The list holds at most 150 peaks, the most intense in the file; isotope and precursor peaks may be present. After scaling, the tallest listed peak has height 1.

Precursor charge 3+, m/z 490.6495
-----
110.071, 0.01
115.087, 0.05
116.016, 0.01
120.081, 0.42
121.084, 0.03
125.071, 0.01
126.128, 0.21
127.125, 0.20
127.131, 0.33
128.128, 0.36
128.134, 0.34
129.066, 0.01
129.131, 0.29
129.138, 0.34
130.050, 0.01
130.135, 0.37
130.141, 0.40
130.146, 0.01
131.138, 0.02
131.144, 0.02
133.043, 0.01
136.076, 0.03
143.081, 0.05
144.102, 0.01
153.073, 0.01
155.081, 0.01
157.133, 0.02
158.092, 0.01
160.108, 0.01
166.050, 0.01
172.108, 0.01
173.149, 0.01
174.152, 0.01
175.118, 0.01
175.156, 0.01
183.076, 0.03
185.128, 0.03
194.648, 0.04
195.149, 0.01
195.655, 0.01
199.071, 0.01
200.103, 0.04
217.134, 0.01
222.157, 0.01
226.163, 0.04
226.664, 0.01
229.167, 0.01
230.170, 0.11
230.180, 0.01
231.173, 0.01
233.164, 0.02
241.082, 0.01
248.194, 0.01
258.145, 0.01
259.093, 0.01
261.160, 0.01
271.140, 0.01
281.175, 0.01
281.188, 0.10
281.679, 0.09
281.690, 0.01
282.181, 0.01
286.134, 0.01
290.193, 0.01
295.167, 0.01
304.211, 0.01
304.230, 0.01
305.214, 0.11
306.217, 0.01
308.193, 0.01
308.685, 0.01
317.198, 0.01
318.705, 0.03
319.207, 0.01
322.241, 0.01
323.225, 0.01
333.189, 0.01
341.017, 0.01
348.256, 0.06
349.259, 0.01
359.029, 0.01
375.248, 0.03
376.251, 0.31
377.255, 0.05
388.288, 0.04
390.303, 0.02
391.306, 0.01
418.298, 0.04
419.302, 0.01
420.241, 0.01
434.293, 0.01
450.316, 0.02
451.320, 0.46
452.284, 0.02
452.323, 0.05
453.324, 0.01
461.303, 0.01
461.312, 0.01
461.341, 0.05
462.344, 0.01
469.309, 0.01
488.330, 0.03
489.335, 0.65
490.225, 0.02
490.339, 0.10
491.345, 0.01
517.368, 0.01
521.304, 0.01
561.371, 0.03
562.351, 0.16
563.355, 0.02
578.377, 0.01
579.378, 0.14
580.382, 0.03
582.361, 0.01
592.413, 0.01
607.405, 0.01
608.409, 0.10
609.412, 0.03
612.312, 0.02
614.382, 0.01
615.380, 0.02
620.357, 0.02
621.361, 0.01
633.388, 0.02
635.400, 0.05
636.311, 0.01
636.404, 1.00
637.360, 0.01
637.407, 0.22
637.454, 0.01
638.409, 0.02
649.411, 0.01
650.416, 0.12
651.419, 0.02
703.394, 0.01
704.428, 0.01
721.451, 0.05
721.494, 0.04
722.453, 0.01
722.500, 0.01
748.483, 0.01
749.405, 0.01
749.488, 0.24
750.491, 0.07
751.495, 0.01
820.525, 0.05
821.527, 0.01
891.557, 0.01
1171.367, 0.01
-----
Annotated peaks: y1 +K[+304.2071] (451.320), y1^2 (226.163), y2 +Q (579.378), y2^2 (290.193), y3 +A (650.416), y4 +A (721.451), b1 +[+304.2071]-A (376.251), b3 +IF (636.404), b4 +L (749.488), b5 +A (820.525), b6 +A (891.557), y1-17 (434.293), y2-18 (561.371), y2-17 (562.351), y2-17^2 (281.679), y3-17 (633.388), y3-17^2 (317.198), y4-17 (704.428), a1 (348.256), a2 (461.341), a3 (608.409), a4 (721.494), int(AA-28) (115.087), int(AA) (143.081), int(LA-28) (157.133), int(AQ-28) (172.108), int(LA) (185.128), int(AQ) (200.103), int(IF-28) (233.164), int(IF) (261.160), int(AAQ) (271.140), Imm-F (120.081), tag ion (305.214), reporter ion (126.128), reporter ion (127.125), reporter ion (127.131), reporter ion (128.128), reporter ion (128.134), reporter ion (129.131), reporter ion (129.138), reporter ion (130.135), reporter ion (130.141), reporter ion (130.146), reporter ion (131.138), reporter ion (131.144), Imm-F+i (121.084), y1^2+i (226.664), y2-17^2+i (282.181), tag ion+i (306.217), a1+i (349.259), b1+i (377.255), y1+i (452.323), y1+2i (453.324), a2+i (462.344), y2-17+i (563.355), y2+i (580.382), a3+i (609.412), b3+i (637.407), b3+2i (638.409), y3+i (651.419), y4+i (722.453), a4+i (722.500), b4+i (750.491), b4+2i (751.495), b5+i (821.527)
Top hit: [+304.2071]-AIFLAAQK[+304.2071]
Conf.: 99%
Modifications: a TMTpro tag on the N-terminus and a TMTpro tag on K8
Chemical formula: C57[13C]14H118N12[15N]4O16
Cleavages seen: 6 of 7
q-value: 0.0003
Observed mass: 1468.927 Da
Residues the ladder does not order: I2-F3

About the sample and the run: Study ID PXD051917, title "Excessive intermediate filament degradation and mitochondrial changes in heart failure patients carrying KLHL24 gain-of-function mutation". Organism: Homo sapiens. The proteins underwent trypsin digestion. Acquisition details: instrument Orbitrap Exploris 480, fragmentation HCD.